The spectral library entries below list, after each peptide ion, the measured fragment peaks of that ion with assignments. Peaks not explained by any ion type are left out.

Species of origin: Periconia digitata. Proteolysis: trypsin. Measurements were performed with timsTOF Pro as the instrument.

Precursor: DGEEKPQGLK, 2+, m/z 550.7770
    302.093:3 (b3)
    541.772:5 (precursor-H2O++)
    542.316:11 (y5)
    670.424:3 (y6)
    799.460:3 (y7)
    841.364:1 (b8)
    954.463:3 (b9)
    985.522:9 (y9)
    1100.547:100 (precursor)
Confidence: 0.99

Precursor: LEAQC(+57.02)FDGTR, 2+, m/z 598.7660
    215.138:2 (a2)
    243.129:7 (b2)
    314.166:5 (b3)
    333.183:8 (y3)
    425.195:2 (b4-NH3)
    431.187:2 (y4-NH3)
    448.210:10 (y4)
    477.704:17 (y8++)
    489.171:1 (int EAQC(+57.02))
    542.230:5 (y9++)
    585.233:1 (b5-NH3)
    590.262:1 (precursor-NH3++)
    595.279:33 (y5)
    602.257:5 (b5)
    738.290:1 (y6-NH3)
    749.318:1 (b6)
    755.308:92 (y6)
    864.353:4 (b7)
    865.356:8 (y7-H2O)
    866.341:15 (y7-NH3)
    883.367:52 (y7)
    937.379:14 (y8-NH3)
    954.405:100 (y8)
    1065.441:6 (y9-H2O)
    1083.442:22 (y9)
    1196.526:82 (precursor)
Confidence: 0.99